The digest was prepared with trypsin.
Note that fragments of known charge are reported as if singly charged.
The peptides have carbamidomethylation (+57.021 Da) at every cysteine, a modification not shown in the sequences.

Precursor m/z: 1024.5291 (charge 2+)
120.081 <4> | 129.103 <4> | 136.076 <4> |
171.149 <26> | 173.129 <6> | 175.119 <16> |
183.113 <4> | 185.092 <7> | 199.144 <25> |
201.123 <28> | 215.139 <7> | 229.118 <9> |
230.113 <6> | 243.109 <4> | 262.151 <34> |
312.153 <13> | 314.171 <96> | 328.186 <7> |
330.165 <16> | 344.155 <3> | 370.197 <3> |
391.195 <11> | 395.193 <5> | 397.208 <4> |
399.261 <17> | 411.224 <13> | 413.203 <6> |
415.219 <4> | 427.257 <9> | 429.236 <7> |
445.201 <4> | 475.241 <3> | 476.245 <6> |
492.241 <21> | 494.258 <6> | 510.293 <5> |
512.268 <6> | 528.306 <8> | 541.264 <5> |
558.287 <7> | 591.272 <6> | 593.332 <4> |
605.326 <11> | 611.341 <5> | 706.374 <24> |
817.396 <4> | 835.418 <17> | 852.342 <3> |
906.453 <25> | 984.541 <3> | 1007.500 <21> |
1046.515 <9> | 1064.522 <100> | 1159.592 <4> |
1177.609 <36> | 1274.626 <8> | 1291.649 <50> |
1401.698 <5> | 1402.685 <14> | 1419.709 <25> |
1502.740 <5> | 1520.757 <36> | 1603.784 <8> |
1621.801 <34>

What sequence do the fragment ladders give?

Precursor m/z 1024.5291, charge 2+, neutral mass 2047.044 Da.

y series from the C-terminal end, starting value H2O + H+ (19.018):
y1 175.119: +156.101 = R
y2 262.151: +87.032 = S
y3 391.195: +129.044 = E
y4 492.241: +101.046 = T
y5 605.326: +113.085 = L/I
y6 706.374: +101.048 = T
y7 835.418: +129.044 = E
y8 906.453: +71.035 = A
y9 1007.500: +101.047 = T
y10 1064.522: +57.022 = G
y11 1177.609: +113.087 = L/I
y12 1291.649: +114.040 = N
y13 1419.709: +128.060 = Q
y14 1520.757: +101.048 = T
y15 1621.801: +101.044 = T
Mass difference, last y ion to MH+: 426.25 = unidentified residues

Stepping through the b ions from the N-terminus, beginning from a proton (1.007):
b2 199.144: +198.137 = perhaps V + V
b3 314.171: +115.027 = D
b4 427.257: +113.086 = L/I
b5 528.306: +101.049 = T
b? 984.541: +456.235 = unidentified residues

Putting the steps together: [198.137]DLTTQNLGTAETLTESR. This is not a full sequence. Any L could be I.

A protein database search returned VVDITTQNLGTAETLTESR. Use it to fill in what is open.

VV accounts for the 198.137 gap (calc. 198.137).
Its calculated mass is 2047.043 Da, and the precursor gives 2047.044.

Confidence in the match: almost certain
Ion assignments: 171.149 (a2), 175.119 (y1), 199.144 (b2), 201.123 (DI-CO internal), 215.139 (IT internal), 229.118 (DI internal), 230.113 (TQ internal), 243.109 (QN internal), 262.151 (y2), 312.153 (DIT-H2O internal), 314.171 (b3), 328.186 (VDI internal), 330.165 (DIT internal), 344.155 (TQN internal), 391.195 (y3), 399.261 (a4), 415.219 (AETL internal), 427.257 (b4), 429.236 (VDIT internal), 492.241 (y4), 510.293 (b5-H2O), 528.306 (b5), 605.326 (y5), 611.341 (b6-H2O), 706.374 (y6), 835.418 (y7), 906.453 (y8), 984.541 (b9), 1007.500 (y9), 1046.515 (y10-H2O), 1064.522 (y10), 1159.592 (y11-H2O), 1177.609 (y11), 1274.626 (y12-NH3), 1291.649 (y12), 1401.698 (y13-H2O), 1402.685 (y13-NH3), 1419.709 (y13), 1502.740 (y14-H2O), 1520.757 (y14), 1603.784 (y15-H2O), 1621.801 (y15)